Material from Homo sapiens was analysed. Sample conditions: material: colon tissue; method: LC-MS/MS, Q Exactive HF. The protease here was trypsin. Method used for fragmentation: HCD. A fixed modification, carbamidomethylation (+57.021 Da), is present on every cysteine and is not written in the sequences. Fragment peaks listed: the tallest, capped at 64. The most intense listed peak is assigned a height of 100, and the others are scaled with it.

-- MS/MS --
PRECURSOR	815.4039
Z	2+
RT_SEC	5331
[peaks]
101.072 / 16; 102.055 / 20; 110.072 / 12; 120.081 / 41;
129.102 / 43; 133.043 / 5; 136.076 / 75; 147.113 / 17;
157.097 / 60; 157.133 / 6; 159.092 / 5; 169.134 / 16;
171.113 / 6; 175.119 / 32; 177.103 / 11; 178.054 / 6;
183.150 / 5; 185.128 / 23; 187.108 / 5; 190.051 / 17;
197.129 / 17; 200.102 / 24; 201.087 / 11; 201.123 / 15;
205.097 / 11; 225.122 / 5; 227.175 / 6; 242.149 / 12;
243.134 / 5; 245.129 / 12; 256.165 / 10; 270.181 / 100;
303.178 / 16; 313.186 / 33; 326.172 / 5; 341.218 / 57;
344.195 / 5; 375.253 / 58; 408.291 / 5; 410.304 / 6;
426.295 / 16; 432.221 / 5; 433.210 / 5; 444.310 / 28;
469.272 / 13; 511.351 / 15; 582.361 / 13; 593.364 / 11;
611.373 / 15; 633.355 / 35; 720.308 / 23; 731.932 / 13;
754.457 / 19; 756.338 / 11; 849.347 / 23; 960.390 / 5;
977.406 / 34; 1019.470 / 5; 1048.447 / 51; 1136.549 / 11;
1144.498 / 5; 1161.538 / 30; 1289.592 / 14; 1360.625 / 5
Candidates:
#1 [+43.0058]-LLAQLAQECQEQR | very high, 99%
Modifications: carbamylation on the N-terminus; Theoretical neutral mass: 1628.7941 Da; Mass error: -0.5 ppm; Protein: 1-phosphatidylinositol 4,5-bisphosphate phosphodiesterase beta-3 (PLCB3, Q01970); Protein positions: 1168-1180; Species: Homo sapiens
Marked peaks:
270.181: b2
157.097: b1
341.218: b3
1048.447: y8
129.102: a1
977.406: y7
313.186: int LAQ
175.119: y1
1161.538: y9
200.102: int AQ
849.347: y6
185.128: int LA
720.308: y5
102.055: imm E
101.072: imm Q
303.178: y2
1289.592: y10
469.272: b4
582.361: b5
242.149: int QL
157.133: int LA-CO
432.221: y3
960.390: y7-NH3
1144.498: y9-NH3
133.043: imm C(cam)
1360.625: y11